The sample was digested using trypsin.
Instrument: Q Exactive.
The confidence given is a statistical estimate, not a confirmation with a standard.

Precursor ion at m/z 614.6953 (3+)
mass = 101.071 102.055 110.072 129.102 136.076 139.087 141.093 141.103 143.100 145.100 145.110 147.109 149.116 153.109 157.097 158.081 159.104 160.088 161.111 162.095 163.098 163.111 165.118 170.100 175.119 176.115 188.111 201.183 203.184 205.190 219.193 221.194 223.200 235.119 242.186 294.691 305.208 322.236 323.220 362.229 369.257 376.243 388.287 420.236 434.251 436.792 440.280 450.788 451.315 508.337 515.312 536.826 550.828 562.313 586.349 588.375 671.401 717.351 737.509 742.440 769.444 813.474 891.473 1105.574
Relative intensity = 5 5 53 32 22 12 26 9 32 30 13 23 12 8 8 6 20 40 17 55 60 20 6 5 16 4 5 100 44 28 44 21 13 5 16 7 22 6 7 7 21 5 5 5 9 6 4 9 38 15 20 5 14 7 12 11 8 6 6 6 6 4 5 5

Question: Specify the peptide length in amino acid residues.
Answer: It has 8 residues.

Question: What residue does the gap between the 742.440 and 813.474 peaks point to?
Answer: For a gap of 71.034, the match is alanine (A), with residue mass 71.037.

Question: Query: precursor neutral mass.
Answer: Result 1841.064 Da; calc: (m/z − 1.00728) × 3.

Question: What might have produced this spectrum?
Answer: [iTRAQ8plex]-K[iTRAQ8plex]YEAAYGK[iTRAQ8plex] (prob. 90%)

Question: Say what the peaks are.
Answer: 102.055 imm. E; 136.076 imm. Y; 369.257 b1^2; 450.788 b2^2; 451.315 y1; 508.337 y2; 515.312 b3^2; 550.828 b4^2; 586.349 b5^2; 671.401 y3; 737.509 b1; 742.440 y4; 813.474 y5; 1105.574 y7

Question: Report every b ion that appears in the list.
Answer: b1, b2, b3, b4 and b5.

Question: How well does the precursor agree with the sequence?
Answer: Computed m/z 614.7011, giving -9.5 ppm error.